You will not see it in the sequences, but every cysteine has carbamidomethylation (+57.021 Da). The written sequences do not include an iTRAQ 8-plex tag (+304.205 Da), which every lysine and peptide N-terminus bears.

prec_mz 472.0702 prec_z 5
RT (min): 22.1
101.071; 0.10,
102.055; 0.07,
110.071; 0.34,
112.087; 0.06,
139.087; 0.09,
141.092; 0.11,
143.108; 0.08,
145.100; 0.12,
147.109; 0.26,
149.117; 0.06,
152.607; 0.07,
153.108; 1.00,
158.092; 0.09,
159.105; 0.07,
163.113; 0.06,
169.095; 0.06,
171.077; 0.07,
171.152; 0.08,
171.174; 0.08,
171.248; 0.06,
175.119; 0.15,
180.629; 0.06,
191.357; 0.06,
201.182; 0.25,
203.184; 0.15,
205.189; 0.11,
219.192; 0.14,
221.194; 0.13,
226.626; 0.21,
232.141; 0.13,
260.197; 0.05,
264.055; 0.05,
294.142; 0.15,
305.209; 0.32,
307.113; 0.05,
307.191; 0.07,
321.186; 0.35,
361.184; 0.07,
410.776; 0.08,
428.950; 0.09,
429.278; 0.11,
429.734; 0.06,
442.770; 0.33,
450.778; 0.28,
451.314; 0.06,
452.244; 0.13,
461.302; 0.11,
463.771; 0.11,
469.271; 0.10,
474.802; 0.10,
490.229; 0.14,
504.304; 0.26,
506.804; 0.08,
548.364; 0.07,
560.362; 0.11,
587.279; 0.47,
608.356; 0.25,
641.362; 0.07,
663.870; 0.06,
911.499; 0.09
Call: M[Oxidation]KQEPVKPEEGR 99%
Formula: C81[13C]21H174N27[15N]3O30S; Theoretical neutral mass: 2355.3348 Da; Error: -8.6 ppm; Residues the ladder does not order: P5-K7
Annotation:
101.071  Q immonium
102.055  E immonium
112.087  R-NH3 immonium
158.092  y1-NH3+
175.119  y1+
232.141  y2+
294.142  y5++
361.184  y3+
442.770  b2++
452.244  b1+
490.229  y4+
506.804  b3++
587.279  y5+
608.356  y8++
663.870  y9-H2O++

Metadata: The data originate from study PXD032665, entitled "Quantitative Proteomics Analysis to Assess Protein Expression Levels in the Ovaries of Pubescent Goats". Sample species: Capra hircus. Recorded for this sample: strain: Anhui white goat; material: ovary; itraq mix: prepubertal and pubertal ovaries. Protein digestion was performed with trypsin. Instrument = Q Exactive HF.